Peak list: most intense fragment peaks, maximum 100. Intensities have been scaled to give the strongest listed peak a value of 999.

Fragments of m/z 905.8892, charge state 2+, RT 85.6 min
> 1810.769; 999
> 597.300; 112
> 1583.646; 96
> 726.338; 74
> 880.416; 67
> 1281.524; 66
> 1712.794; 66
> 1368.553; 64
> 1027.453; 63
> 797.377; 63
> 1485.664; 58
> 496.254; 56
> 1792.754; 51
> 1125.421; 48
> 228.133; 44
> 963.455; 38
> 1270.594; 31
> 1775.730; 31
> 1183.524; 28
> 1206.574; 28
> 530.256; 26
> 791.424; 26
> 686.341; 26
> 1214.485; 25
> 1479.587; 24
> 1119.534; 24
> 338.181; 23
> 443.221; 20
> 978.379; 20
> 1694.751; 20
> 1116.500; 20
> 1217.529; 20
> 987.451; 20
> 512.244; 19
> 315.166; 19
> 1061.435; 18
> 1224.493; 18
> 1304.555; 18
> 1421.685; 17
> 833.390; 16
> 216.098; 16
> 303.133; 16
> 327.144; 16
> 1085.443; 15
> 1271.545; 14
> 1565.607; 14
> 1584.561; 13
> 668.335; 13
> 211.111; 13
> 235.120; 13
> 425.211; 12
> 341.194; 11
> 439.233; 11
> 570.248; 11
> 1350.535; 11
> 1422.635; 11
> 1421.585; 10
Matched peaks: 211.111: b2-NH3, 216.098: internal QS, 228.133: b2, 315.166: b3, 338.181: y2, 425.211: b4-H2O, 439.233: y3, 443.221: b4, 496.254: y4, 512.244: b5-H2O, 530.256: b5, 570.248: b6-NH3, 597.300: y5, 668.335: b7-H2O, 686.341: b7, 726.338: y6, 797.377: y7, 833.390: b8, 880.416: y8-H3PO4, 978.379: y8, 987.451: b10-H3PO4, 1027.453: y9-H3PO4, 1061.435: y9-CH4SO, 1085.443: b10, 1116.500: b11-H3PO4, 1125.421: y9, 1183.524: y11-H3PO4, 1214.485: b11, 1217.529: b12-H3PO4, 1224.493: y10, 1270.594: y12-H3PO4, 1281.524: y11, 1304.555: y12-CH4SO, 1350.535: y12-H2O, 1368.553: y12, 1479.587: y13-NH3, 1485.664: y14-H3PO4, 1565.607: y14-H2O, 1583.646: y14, 1810.769: parent
First choice: VQSQSGVM[Oxidation]T[Phospho]AETGTYR
How sure: almost certain
Lower-ranked matches: nothing close
Mods: oxidation on M8 and phosphorylation on T9
Precursor mass error: +1.9 ppm
Intensity explained: 85%
Backbone bonds with an ion: 13 of 15
Precursor neutral mass: 1809.764 Da

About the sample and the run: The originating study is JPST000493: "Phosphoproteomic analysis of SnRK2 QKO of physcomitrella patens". Sample details: organism: Physcomitrella patens. The digestion used trypsin. Instrument: TripleTOF 5600.